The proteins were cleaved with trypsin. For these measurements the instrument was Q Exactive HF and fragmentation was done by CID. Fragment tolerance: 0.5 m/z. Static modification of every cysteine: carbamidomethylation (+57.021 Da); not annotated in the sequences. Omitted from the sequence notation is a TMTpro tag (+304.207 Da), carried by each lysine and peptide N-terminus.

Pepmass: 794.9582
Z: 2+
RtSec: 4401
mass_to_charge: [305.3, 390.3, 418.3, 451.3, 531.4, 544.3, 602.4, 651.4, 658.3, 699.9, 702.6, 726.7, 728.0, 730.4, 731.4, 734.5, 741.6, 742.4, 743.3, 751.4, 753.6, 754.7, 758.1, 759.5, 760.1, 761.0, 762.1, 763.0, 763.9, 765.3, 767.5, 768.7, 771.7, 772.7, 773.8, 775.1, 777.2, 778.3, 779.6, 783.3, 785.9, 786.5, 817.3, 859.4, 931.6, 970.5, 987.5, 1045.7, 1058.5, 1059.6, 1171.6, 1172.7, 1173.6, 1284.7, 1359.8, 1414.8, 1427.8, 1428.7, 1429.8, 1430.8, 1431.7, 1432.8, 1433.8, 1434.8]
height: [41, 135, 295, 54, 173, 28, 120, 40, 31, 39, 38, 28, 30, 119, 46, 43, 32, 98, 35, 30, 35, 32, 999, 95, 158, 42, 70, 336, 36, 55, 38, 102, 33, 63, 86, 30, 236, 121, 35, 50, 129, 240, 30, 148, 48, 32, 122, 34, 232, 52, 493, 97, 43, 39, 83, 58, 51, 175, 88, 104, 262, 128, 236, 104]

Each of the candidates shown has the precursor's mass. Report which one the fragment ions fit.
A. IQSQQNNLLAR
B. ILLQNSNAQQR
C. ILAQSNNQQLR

C, namely ILAQSNNQQLR. Matched b and y ions stand at 5 for A, 7 for B and 16 for C.

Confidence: confident, 99%
Peak assignments: 544.3 -> y(4)+, 658.3 -> y(5)+, 859.4 -> y(7)+, 987.5 -> y(8)+, 1058.5 -> y(9)+, 1171.6 -> y(10)+, 418.3 -> b(1)+, 531.4 -> b(2)+, 602.4 -> b(3)+, 730.4 -> b(4)+, 931.6 -> b(6)+, 1045.7 -> b(7)+, 1414.8 -> b(10)+, 970.5 -> y(8)-NH3+, 1284.7 -> b(9)-NH3+, 390.3 -> a(1)+, 702.6 -> a(4)+, 785.9 -> precursor-H2O++, 731.4 -> b(4)+ isotope, 1059.6 -> y(9)+ isotope, 1172.7 -> y(10)+ isotope